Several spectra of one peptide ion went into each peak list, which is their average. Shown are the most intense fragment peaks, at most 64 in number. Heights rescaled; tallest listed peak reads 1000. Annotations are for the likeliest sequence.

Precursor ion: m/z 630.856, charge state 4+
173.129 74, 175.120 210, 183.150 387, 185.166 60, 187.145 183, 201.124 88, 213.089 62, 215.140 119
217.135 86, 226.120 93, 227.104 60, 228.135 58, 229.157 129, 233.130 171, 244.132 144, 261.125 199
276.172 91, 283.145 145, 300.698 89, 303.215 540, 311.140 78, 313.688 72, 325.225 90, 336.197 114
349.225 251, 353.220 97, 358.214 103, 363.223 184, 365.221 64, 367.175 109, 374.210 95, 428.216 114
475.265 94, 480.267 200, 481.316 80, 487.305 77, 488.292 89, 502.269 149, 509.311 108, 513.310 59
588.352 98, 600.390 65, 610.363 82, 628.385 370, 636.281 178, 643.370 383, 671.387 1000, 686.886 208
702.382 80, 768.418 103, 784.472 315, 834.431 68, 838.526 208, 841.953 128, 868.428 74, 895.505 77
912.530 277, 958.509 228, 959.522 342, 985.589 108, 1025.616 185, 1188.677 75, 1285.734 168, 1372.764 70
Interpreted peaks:
175.120	y1+ +R
303.215	y2+ +K
475.265	y4+ +GD
671.387	y6+ +PV
336.197	y6++
784.472	y7+ +L
912.530	y8+ +Q
1025.616	y9+ +L
513.310	y9++
1188.677	y10+ +Y
1285.734	y11+ +P
643.370	y11++
1372.764	y12+ +S
686.886	y12++
768.418	y13++ +Y
841.953	y14++ +F
276.172	b2+ +FK
628.385	b6+
363.223	b7++ +P
838.526	b8+ +I
985.589	b9+ +F
895.505	y8-NH3+
358.214	b3-NH3+
600.390	a6+
233.130	internal PY-CO
244.132	internal DK
261.125	internal PY
283.145	internal FY-CO
311.140	internal FY
353.220	internal VGPV
374.210	internal PYL
502.269	internal PYLQ
Candidate peptides:
- FKVGPVPIFYSPYLQLPVGDKR, near certain, 99%
Modifications: none; Chemical formula: C123H186N28O29; Calculated monoisotopic mass: 2519.3941 Da; Matched intensity: 61%; Source protein: LPS-assembly protein LptD (lptD, P31554)

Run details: The sample was obtained from Escherichia coli. The fragmentation method was HCD.